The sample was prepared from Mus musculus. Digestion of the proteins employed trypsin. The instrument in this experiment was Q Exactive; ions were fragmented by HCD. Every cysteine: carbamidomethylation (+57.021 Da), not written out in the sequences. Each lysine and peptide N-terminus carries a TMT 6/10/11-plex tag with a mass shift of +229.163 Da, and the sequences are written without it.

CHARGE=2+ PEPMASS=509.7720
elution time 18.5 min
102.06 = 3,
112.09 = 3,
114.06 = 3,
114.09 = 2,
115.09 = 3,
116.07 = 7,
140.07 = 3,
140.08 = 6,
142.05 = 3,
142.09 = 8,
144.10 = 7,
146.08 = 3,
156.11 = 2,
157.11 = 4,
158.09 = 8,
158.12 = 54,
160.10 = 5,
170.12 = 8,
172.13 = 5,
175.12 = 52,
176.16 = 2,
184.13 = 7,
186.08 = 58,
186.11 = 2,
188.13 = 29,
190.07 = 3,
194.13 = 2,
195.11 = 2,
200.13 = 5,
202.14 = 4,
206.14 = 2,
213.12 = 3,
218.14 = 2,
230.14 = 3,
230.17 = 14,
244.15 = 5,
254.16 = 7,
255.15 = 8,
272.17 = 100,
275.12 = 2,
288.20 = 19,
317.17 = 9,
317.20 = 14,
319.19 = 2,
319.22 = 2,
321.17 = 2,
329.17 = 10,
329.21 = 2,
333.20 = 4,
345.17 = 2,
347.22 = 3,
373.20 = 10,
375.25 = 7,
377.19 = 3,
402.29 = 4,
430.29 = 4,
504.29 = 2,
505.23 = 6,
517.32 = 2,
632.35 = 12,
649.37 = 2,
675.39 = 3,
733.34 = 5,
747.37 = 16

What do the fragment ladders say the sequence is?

The precursor ion (m/z 509.7720, charge 2+) has a neutral mass of 1017.529 Da.

b ladder from the N-terminus, baseline proton = 1.007:
b1 317.20: +316.19 = S with the terminal +229.16
b2 430.29: +113.09 = L/I
b3 517.32: +87.03 = S
b4 632.35: +115.03 = D
b5 747.37: +115.02 = D
Delta (MH+ - H2O - last b): 253.16 = possibly P + R

So far the sequence reads SLSDD{253.16}, with masses in place of the unread parts. L is written for L/I.

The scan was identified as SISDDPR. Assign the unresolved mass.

253.16 = PR (calculated 253.154)
Whole peptide: calculated 1017.529 Da, measured 1017.529.

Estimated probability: 98%
Fragment ions: y2 (272.17), y1 (175.12), b5 (747.37), tag ion (230.17), b1 (317.20), b4 (632.35), y2-NH3 (255.15), y1-NH3 (158.09), y2-H2O (254.16), b2 (430.29), y1-H2O (157.11), a2 (402.29), immonium R-NH3 (112.09), b3 (517.32)